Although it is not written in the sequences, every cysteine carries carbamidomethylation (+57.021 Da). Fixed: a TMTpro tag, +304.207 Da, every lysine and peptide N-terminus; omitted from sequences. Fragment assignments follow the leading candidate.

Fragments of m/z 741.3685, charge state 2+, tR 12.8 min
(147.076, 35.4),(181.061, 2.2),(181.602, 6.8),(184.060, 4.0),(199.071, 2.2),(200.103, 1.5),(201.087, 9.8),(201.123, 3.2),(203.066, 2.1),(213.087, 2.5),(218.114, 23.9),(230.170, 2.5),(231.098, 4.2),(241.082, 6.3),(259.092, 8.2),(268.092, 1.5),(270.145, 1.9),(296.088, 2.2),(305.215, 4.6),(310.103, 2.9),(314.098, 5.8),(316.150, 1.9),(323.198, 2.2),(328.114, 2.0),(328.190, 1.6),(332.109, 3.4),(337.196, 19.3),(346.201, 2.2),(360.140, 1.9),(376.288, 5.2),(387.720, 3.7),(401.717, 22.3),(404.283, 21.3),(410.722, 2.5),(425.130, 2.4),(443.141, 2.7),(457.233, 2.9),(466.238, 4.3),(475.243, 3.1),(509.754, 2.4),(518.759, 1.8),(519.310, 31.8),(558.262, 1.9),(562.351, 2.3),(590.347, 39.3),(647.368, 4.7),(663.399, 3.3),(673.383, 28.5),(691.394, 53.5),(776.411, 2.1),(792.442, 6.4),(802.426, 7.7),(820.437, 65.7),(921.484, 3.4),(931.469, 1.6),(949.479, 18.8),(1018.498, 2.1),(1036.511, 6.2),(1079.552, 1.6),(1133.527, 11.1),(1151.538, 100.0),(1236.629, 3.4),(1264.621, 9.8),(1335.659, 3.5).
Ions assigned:
ion	m/z
y1	147.076
y2	218.114
b1	404.283
b2	519.310
b3	590.347
b4	691.394
b5	820.437
b6	949.479
b7	1036.511
b8	1151.538
b9	1264.621
b10	1335.659
y2-H2O	200.103
y2-NH3	201.087
b4-H2O	673.383
b5-H2O	802.426
b6-H2O	931.469
b7-H2O	1018.498
b8-H2O	1133.527
a1	376.288
a3	562.351
a4	663.399
a5	792.442
a6	921.484
a9	1236.629
int. SD	203.066
int. TE-H2O	213.087
int. TE	231.098
int. EE-H2O	241.082
int. EE	259.092
int. ESD-H2O	314.098
int. SDL	316.150
int. ESD	332.109
int. TEE	360.140
cleaved tag	305.215
Candidate sequences:
1) VDATEESDLAQ, 99%
Calculated mass: 1480.7218 Da; Matched intensity: 82%; Bond coverage: 10 of 10; Source protein: Protein disulfide-isomerase (P4hb, P09103); Protein positions: 84-94; Protein's organism: Mus musculus; Measured neutral mass: 1480.722 Da

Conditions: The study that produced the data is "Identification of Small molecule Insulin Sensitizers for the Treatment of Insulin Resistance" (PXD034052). Sample source (organism): Mus musculus. Sample details: multiplex: pooled TMTpro-16plex channels of mixed experimental conditions. The sample was digested using trypsin. Data were collected with HCD fragmentation on Orbitrap Eclipse.